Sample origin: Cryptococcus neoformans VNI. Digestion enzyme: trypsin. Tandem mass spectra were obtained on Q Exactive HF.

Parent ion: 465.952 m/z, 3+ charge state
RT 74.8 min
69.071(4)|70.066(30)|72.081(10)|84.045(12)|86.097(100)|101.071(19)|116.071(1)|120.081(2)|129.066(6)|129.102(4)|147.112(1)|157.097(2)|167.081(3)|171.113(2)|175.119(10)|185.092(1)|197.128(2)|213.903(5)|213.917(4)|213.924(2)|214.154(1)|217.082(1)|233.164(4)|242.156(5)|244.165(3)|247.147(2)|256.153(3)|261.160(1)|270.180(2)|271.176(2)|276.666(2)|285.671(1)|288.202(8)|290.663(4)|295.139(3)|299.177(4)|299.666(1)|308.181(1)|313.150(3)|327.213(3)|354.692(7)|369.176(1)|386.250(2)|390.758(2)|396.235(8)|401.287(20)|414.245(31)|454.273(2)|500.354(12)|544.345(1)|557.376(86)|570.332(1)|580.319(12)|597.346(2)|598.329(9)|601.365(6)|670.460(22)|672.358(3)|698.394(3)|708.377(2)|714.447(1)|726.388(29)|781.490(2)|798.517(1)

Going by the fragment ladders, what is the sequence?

Precursor (3+) at m/z 465.952: neutral mass 1394.834 Da.

Reading the y ions from the C-terminus, with water plus a proton (19.018) as the start:
y1 175.119: +156.101 = R
y2 288.202: +113.083 = L/I
y3 401.287: +113.085 = L/I
y4 500.354: +99.067 = V
y5 557.376: +57.022 = G
y6 670.460: +113.084 = L/I
y7 798.517: +128.057 = Q
Between the last y ion and the whole peptide (MH+): 597.32 = an unresolved gap

In the b series, reading runs from the N-terminus and begins at a proton (1.007):
b? 327.213: +326.206 = an unresolved gap
b? 414.245: +87.032 = S
b? 598.329: +184.084 = a gap that could be P + S
b? 726.388: +128.059 = Q

Together the steps give (326.206 Da)S(184.084 Da)QLGVLLR, with each open stretch written as its mass. L = Leu or Ile.

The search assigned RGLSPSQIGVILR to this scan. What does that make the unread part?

RGL accounts for the 326.206 gap (calc. 326.207).
PS accounts for the 184.084 gap (calc. 184.085).
The whole peptide comes to 1394.836 Da, against 1394.834 measured.

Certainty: 99%
What each peak is: 86.097 is immonium L/I, 557.376 is y5, 414.245 is b4, 70.066 is immonium P, 726.388 is b7, 670.460 is y6, 401.287 is y3, 101.071 is immonium Q, 580.319 is b6-18, 500.354 is y4, 84.045 is immonium Q-17, 72.081 is immonium V, 175.119 is y1, 598.329 is b6, 288.202 is y2, 396.235 is b4-18, 354.692 is b7-18^2, 129.102 is int(GV-28), 290.663 is b6-18^2, 327.213 is b3, 295.139 is int(PSQ-18), 167.081 is int(SP-18), 256.153 is b5^2, 313.150 is int(PSQ), 698.394 is a7, 171.113 is int(GL), 157.097 is int(GV), 270.180 is int(IGV), 781.490 is y7-17, 247.147 is b5-18^2, 271.176 is y2-17, 708.377 is b7-18, 386.250 is a4, 798.517 is y7, 185.092 is int(SP), 570.332 is a6, 299.666 is b6^2